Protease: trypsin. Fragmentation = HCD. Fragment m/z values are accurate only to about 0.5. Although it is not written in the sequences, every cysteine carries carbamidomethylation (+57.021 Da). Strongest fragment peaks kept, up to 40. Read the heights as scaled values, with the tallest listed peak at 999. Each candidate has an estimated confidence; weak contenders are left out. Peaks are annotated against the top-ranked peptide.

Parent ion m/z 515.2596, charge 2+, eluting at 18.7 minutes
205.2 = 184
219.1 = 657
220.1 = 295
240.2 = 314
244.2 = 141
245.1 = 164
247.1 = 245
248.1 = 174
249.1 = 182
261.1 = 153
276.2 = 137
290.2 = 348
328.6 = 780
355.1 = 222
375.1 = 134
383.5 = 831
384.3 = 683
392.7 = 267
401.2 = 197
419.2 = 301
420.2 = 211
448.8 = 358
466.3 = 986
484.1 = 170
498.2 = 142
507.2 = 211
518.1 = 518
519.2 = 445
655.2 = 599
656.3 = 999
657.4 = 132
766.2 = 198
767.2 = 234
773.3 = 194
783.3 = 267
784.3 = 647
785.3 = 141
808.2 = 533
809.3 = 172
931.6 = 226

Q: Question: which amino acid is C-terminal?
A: R, arginine.

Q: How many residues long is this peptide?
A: It contains 8 residues.

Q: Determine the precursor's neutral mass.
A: 1028.505 Da. Working: subtract the proton mass 1.00728 from the m/z, then multiply by 2.

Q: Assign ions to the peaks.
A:
* 290.2 = y2 +DR
* 419.2 = y3 +E
* 518.1 = y4 +V
* 655.2 = y5 +H
* 328.6 = y5++
* 783.3 = y6 +Q
* 247.1 = b2 +VF
* 375.1 = b3 +Q
* 401.2 = y3-H2O
* 766.2 = y6-NH3
* 219.1 = a2

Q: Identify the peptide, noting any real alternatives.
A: VFQHVEDR (confidence 99%)

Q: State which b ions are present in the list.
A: b2 and b3.